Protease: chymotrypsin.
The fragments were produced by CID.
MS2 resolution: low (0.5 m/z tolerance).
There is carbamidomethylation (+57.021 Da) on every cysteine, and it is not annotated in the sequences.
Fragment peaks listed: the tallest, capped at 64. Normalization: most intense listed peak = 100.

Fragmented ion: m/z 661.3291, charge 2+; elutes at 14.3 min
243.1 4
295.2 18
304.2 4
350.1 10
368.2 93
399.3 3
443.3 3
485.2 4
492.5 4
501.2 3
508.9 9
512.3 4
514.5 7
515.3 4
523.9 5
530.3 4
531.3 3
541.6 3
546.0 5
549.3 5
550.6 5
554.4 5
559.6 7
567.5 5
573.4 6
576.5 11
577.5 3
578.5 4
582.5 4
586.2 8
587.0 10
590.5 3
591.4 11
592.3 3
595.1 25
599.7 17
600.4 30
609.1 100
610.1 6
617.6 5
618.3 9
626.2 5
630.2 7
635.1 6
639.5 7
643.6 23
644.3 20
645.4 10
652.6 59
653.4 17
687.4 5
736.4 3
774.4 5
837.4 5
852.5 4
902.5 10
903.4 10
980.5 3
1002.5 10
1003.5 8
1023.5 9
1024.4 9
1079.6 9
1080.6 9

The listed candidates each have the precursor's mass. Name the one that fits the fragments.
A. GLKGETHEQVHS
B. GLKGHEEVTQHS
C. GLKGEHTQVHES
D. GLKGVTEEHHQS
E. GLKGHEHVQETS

Answer: A (GLKGETHEQVHS).

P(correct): 99%
Ions assigned: {"y2": 243.1, "y6": 736.4, "y7": 837.4, "y9": 1023.5, "y9^2": 512.3, "y10^2": 576.5, "b5": 485.2, "b8": 852.5, "b9": 980.5, "b10": 1079.6, "b11^2": 609.1, "precursor-H2O^2": 652.6}